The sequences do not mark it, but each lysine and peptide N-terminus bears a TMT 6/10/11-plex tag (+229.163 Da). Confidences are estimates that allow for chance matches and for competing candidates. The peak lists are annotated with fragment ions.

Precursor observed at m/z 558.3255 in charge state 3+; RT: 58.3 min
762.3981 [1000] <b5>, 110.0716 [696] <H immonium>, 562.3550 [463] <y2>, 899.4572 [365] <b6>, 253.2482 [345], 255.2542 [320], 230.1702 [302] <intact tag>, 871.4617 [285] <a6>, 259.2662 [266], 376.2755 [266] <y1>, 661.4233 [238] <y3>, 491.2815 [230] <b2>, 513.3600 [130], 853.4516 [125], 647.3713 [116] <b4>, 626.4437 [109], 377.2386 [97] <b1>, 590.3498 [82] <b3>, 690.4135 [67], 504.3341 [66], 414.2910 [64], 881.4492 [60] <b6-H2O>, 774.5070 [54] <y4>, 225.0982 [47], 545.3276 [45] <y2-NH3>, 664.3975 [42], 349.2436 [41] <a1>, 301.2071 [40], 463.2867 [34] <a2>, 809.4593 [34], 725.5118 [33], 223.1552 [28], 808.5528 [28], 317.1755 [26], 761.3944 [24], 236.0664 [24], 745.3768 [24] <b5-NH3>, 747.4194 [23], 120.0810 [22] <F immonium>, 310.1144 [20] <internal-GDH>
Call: FNVGDHLVWK (99%)
Modified residues: only the fixed ones
Molecular formula: C74[13C]8H123N17[15N]2O18
Precursor mass error: +2.6 ppm
Bonds covered: 9 of 9
Source protein: Phytocyanin domain-containing protein (KIW84_051134, A0A9D4WNC8)
Observed mass: 1671.955 Da
Residues whose order the peaks leave open: none

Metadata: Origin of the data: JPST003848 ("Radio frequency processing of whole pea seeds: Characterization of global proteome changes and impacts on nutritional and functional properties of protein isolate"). Derived from Lathyrus oleraceus subsp. oleraceus. Digestion protease: trypsin. Instrument for these spectra: Q Exactive.